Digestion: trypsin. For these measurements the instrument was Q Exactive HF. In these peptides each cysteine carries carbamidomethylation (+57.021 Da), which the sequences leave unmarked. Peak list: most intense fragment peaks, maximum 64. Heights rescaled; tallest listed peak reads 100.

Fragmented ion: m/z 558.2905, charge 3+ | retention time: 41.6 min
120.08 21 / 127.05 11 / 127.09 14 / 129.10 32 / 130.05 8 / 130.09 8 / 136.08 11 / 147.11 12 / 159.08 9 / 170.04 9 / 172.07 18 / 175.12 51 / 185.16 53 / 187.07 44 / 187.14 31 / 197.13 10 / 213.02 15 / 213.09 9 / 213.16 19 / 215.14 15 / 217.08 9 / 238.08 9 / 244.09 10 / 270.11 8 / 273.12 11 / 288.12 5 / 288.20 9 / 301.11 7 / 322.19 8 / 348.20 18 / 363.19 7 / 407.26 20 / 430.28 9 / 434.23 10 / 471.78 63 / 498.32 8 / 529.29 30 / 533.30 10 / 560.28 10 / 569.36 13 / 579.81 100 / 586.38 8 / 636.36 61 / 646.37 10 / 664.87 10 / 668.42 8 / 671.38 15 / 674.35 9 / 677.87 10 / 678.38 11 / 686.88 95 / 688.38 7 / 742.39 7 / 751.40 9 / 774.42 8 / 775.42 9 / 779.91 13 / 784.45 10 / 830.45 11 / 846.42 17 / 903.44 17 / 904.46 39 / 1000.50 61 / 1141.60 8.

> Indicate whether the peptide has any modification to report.
No, there is none to report.

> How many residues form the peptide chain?
Peptide length = 16 residues.

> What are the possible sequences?
GGGETLTDEQVAALRR
Probability: 0.99

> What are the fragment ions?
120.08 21 unknown / 127.05 11 unknown / 127.09 14 unknown / 129.10 32 unknown / 130.05 8 unknown / 130.09 8 unknown / 136.08 11 unknown / 147.11 12 unknown / 159.08 9 internal-GE-CO / 170.04 9 unknown / 172.07 18 b3 / 175.12 51 y1 / 185.16 53 unknown / 187.07 44 internal-GE / 187.14 31 internal-TL-CO / 197.13 10 internal-TL-H2O / 213.02 15 unknown / 213.09 9 unknown / 213.16 19 unknown / 215.14 15 internal-TL / 217.08 9 internal-TD / 238.08 9 unknown / 244.09 10 internal-GGE / 270.11 8 internal-GET-H2O / 273.12 11 a4 / 288.12 5 internal-GET / 288.20 9 unknown / 301.11 7 b4 / 322.19 8 unknown / 348.20 18 unknown / 363.19 7 unknown / 407.26 20 y7 2+ / 430.28 9 unknown / 434.23 10 unknown / 471.78 63 y8 2+ / 498.32 8 y4-NH3 / 529.29 30 y9 2+ / 533.30 10 unknown / 560.28 10 unknown / 569.36 13 unknown / 579.81 100 y10 2+ / 586.38 8 y5 / 636.36 61 y11 2+ / 646.37 10 unknown / 664.87 10 unknown / 668.42 8 y6-NH3 / 671.38 15 unknown / 674.35 9 unknown / 677.87 10 y12-H2O 2+ / 678.38 11 y12-H2O 2+ iso1 / 686.88 95 y12 2+ / 688.38 7 unknown / 742.39 7 y13-H2O 2+ / 751.40 9 y13 2+ / 774.42 8 unknown / 775.42 9 unknown / 779.91 13 y14 2+ / 784.45 10 unknown / 830.45 11 unknown / 846.42 17 unknown / 903.44 17 unknown / 904.46 39 unknown / 1000.50 61 unknown / 1141.60 8 y10-NH3.